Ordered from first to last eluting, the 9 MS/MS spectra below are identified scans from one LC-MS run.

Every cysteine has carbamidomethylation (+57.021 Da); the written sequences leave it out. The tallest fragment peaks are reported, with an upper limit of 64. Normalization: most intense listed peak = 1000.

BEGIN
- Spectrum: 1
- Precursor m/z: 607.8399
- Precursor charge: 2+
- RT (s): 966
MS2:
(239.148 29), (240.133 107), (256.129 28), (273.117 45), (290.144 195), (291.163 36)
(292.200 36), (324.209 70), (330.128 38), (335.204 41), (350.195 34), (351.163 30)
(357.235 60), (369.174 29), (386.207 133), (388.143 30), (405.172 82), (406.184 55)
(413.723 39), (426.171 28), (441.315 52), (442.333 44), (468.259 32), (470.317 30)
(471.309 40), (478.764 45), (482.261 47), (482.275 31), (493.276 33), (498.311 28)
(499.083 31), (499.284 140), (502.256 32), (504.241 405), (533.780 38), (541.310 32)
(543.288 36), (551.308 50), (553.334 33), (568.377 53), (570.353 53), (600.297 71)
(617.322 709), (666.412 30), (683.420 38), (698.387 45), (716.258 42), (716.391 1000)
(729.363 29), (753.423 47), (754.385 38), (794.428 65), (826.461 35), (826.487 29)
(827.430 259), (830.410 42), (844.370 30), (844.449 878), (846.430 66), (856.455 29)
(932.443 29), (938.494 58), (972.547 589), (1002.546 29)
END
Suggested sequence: LEKQVIVDDR, probability 99%
Peak assignments:
* 716.391 = y6
* 844.449 = y7
* 617.322 = y5
* 972.547 = y8
* 504.241 = y4
* 827.430 = y7-NH3
* 290.144 = y2
* 499.284 = b4
* 405.172 = y3
* 600.297 = y5-NH3
* 482.261 = b4-NH3
* 273.117 = y2-NH3
* 698.387 = y6-H2O
* 413.723 = y7-H2O(2+)
* 330.128 = int. VDD
* 291.163 = b5-NH3(2+)
* 388.143 = y3-NH3

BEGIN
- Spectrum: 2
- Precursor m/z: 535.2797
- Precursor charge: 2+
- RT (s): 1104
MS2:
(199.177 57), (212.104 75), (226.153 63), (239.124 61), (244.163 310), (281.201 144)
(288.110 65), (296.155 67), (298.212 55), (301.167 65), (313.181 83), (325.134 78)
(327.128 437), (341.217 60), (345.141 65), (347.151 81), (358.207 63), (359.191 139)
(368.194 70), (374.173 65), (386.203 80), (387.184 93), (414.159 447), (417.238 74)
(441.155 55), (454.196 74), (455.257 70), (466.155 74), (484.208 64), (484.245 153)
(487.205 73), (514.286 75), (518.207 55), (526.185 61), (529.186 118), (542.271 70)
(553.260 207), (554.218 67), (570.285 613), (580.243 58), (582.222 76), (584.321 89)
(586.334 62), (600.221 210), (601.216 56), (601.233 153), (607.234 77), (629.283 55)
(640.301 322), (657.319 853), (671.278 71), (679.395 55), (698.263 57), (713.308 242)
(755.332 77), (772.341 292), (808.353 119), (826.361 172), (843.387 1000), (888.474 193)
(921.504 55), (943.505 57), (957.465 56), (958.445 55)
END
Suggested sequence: LLADSPNDPK, probability 99%
Peak assignments:
* 843.387 = y8
* 657.319 = y6
* 570.285 = y5
* 414.159 = int. DSPN
* 327.128 = int. PND
* 640.301 = y6-NH3
* 244.163 = y2
* 772.341 = y7
* 553.260 = y5-NH3
* 826.361 = y8-NH3
* 359.191 = y3
* 387.184 = int. LADS
* 226.153 = y2-H2O
* 199.177 = a2
* 298.212 = b3

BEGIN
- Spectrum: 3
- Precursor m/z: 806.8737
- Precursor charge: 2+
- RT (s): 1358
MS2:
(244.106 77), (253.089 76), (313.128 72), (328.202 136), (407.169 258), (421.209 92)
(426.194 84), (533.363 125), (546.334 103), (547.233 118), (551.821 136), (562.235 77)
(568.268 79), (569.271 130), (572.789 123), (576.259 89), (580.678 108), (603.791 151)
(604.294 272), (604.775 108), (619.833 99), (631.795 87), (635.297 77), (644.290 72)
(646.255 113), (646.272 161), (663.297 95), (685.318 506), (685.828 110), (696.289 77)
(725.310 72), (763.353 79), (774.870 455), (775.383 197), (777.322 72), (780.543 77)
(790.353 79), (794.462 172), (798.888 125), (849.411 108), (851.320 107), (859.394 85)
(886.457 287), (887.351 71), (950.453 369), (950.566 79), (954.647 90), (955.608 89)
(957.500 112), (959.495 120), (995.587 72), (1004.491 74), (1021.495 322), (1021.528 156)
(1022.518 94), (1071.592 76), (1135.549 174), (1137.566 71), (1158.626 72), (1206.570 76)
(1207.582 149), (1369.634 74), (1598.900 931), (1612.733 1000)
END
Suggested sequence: GWYANAGM(ox)VNEEKK, probability 90%
Peak assignments:
* 1612.733 = precursor
* 685.318 = y12(2+)
* 774.870 = precursor-CH4SO(2+)
* 950.453 = y8
* 1021.495 = y9
* 886.457 = y8-CH4SO
* 407.169 = b3
* 1135.549 = y10
* 603.791 = y11(2+)
* 646.255 = b6-NH3
* 957.500 = y9-CH4SO
* 568.268 = y10(2+)
* 244.106 = b2
* 1206.570 = y11
* 1369.634 = y12
* 725.310 = b13-NH3(2+)

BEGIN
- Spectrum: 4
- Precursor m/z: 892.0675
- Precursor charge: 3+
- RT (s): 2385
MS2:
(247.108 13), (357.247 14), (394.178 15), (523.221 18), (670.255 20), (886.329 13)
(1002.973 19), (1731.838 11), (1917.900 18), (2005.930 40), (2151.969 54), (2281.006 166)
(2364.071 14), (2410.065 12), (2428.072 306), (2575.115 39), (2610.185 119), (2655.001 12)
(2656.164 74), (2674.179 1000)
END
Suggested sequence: VM(ox)FEM(ox)SEGGSETQDKTQDEGVPLK, probability 90%
Peak assignments:
* 2674.179 = precursor
* 2428.072 = y22
* 2281.006 = y21
* 2151.969 = y20
* 2575.115 = y23
* 670.255 = b5
* 1002.973 = y19(2+)
* 523.221 = b4
* 1917.900 = y18
* 394.178 = b3
* 357.247 = y3
* 2364.071 = y22-CH4SO
* 886.329 = b7
* 247.108 = b2
* 2410.065 = y22-H2O
* 1731.838 = y16

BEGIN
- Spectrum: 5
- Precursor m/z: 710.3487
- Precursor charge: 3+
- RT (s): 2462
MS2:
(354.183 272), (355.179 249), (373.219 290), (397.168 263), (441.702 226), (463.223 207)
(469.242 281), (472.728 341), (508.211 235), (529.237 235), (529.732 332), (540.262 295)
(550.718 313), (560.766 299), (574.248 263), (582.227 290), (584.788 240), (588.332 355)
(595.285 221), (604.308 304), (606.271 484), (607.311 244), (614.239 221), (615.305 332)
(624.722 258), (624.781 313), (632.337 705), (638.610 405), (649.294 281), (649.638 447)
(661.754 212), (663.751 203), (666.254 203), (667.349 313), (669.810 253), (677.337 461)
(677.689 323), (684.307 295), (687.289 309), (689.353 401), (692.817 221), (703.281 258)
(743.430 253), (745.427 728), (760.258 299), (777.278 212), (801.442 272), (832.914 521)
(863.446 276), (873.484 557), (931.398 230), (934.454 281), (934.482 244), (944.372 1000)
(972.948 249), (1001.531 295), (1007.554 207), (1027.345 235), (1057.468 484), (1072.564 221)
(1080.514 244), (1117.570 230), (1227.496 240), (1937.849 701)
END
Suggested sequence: AIDSHAM(ox)SDIAQQIEEAKR, probability 90%
Peak assignments:
* 944.372 = b9
* 745.427 = y6
* 632.337 = y5
* 873.484 = y7
* 1057.468 = b10
* 615.305 = y5-NH3
* 684.307 = b13-NH3(2+)
* 1001.531 = y8
* 373.219 = y6(2+)
* 972.948 = y17(2+)
* 529.237 = b10(2+)
* 595.285 = b6
* 692.817 = b13(2+)
* 1072.564 = y9

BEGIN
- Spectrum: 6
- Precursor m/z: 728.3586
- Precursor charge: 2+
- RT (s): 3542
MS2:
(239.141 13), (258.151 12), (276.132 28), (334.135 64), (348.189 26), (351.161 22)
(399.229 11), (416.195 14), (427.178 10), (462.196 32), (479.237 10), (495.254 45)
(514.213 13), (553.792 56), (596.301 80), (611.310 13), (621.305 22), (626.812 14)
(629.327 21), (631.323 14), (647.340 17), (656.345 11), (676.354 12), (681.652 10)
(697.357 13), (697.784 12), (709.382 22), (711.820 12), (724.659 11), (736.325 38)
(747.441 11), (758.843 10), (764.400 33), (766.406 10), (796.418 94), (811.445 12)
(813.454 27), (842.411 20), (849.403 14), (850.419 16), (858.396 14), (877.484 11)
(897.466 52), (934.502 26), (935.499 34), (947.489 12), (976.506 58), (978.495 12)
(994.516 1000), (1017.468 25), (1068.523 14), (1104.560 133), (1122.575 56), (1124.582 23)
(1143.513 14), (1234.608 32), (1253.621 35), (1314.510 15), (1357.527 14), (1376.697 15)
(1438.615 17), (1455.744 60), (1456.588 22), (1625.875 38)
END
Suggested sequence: DAFQPTSLTFSNK, probability 99%
Peak assignments:
* 994.516 = y9
* 1104.560 = y10-H2O
* 796.418 = y7
* 596.301 = y5
* 334.135 = b3
* 976.506 = y9-H2O
* 1122.575 = y10
* 897.466 = y8
* 495.254 = y4
* 462.196 = b4
* 276.132 = int. FQ
* 348.189 = y3
* 709.382 = y6
* 647.340 = int. PTSLTF
* 626.812 = y11-NH3(2+)

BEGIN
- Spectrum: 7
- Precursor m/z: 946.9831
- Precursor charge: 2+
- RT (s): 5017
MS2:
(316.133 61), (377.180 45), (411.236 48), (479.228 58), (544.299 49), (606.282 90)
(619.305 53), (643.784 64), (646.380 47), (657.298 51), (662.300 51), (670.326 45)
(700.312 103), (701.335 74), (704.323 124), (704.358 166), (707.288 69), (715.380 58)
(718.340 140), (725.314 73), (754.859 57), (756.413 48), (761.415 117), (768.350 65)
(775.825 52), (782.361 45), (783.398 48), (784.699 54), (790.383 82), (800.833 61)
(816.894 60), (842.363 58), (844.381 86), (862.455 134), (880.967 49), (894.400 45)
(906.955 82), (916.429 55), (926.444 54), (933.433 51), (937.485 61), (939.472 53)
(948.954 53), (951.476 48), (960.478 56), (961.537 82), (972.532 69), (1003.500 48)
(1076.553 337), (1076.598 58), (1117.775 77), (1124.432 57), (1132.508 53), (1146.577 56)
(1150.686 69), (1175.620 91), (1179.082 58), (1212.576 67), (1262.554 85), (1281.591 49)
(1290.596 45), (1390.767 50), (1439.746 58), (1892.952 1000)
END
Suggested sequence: LNDLDFVDVTDTTVGLR, probability 90%
Peak assignments:
* 1892.952 = precursor
* 1076.553 = y10
* 718.340 = b6
* 862.455 = y8
* 761.415 = y7
* 1175.620 = y11
* 961.537 = y9
* 646.380 = y6

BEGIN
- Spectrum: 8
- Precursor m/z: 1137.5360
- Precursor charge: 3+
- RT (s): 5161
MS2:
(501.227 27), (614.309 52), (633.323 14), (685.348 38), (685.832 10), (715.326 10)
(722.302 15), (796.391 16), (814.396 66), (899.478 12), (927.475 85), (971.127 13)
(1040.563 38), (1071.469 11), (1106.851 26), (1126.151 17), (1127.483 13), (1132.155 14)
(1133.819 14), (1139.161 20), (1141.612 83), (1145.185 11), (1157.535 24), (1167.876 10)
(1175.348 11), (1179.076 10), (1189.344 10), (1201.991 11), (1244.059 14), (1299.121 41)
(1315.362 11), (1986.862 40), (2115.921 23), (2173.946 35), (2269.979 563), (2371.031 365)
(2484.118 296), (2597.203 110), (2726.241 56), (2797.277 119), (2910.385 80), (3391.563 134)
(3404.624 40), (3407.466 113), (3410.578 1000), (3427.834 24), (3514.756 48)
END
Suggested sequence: SGGAEVLAEILTPGEPAFVEDEGAHEGDESIER, probability 90%
Peak assignments:
* 3410.578 = precursor
* 2269.979 = y21
* 2371.031 = y22
* 2484.118 = y23
* 2797.277 = y26
* 2597.203 = y24
* 927.475 = b10
* 1141.612 = b12
* 2910.385 = y27
* 814.396 = b9
* 2726.241 = y25
* 614.309 = b7
* 1299.121 = y24(2+)
* 1986.862 = y18
* 1040.563 = b11
* 685.348 = b8
* 501.227 = b6
* 2115.921 = y19
* 796.391 = b9-H2O
* 722.302 = y13(2+)
* 633.323 = y5
* 899.478 = a10
* 1071.469 = y9

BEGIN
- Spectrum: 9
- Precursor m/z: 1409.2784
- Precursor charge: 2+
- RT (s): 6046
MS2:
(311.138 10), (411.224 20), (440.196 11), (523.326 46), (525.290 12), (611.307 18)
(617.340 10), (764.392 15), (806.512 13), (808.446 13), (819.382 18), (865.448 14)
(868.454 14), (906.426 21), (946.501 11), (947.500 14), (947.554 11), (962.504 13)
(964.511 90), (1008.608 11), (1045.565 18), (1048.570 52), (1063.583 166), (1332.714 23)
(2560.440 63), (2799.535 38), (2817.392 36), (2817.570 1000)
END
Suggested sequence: SAVPVYFTVVPLVIGNIPIQVEAYTK, probability 90%
Peak assignments:
* 2817.570 = precursor
* 1063.583 = b10
* 964.511 = b9
* 2560.440 = y23
* 1048.570 = y9
* 1332.714 = y12
* 411.224 = y3
* 1045.565 = b10-H2O
* 611.307 = y5
* 764.392 = b7
* 865.448 = b8
* 946.501 = b9-H2O
* 617.340 = b6

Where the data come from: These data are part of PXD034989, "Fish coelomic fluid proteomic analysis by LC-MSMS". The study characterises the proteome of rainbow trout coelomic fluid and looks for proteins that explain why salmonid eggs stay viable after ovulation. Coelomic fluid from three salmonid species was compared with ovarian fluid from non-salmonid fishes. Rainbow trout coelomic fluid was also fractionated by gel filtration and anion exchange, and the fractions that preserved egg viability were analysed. Enzyme used for proteolysis: trypsin. Instrument of acquisition: timsTOF Pro.